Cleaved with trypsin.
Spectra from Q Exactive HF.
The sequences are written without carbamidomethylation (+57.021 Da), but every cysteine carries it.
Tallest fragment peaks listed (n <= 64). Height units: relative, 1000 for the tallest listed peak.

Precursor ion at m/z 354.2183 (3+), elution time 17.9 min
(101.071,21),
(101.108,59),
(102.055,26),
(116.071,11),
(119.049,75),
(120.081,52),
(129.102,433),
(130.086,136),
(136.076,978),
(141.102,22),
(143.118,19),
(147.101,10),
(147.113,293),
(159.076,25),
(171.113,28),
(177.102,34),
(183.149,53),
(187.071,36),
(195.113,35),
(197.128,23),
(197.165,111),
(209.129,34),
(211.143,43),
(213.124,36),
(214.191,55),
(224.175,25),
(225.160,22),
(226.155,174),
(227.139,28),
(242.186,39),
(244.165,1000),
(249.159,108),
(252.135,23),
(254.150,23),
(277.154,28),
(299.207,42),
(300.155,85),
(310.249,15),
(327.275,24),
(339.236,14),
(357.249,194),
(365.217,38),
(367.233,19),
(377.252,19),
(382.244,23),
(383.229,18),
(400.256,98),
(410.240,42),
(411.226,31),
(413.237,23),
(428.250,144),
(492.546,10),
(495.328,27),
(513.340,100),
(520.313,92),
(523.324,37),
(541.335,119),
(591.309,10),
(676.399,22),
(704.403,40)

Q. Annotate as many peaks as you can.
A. 147.113 [y1]; 244.165 [y2]; 357.249 [y3]; 520.313 [y4]; 242.186 [b2]; 299.207 [b3]; 428.250 [b4]; 541.335 [b5]; 704.403 [b6]; 129.102 [y1-H2O]; 130.086 [y1-NH3]; 226.155 [y2-H2O]; 227.139 [y2-NH3]; 339.236 [y3-H2O]; 224.175 [b2-H2O]; 225.160 [b2-NH3]; 141.102 [b3-H2O++]; 411.226 [b4-NH3]; 523.324 [b5-H2O]; 101.108 [a1]; 214.191 [a2]; 400.256 [a4]; 513.340 [a5]; 676.399 [a6]; 143.118 [internal IG-CO]; 159.076 [internal GE-CO]; 171.113 [internal IG]; 183.149 [internal LP-CO]; 187.071 [internal GE]; 211.143 [internal LP]; 249.159 [internal LY-CO]; 277.154 [internal LY]; 300.155 [internal IGE]; 413.237 [internal IGEL]; 102.055 [immonium E]; 136.076 [immonium Y]

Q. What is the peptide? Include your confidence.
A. KIGELYLPK (99%)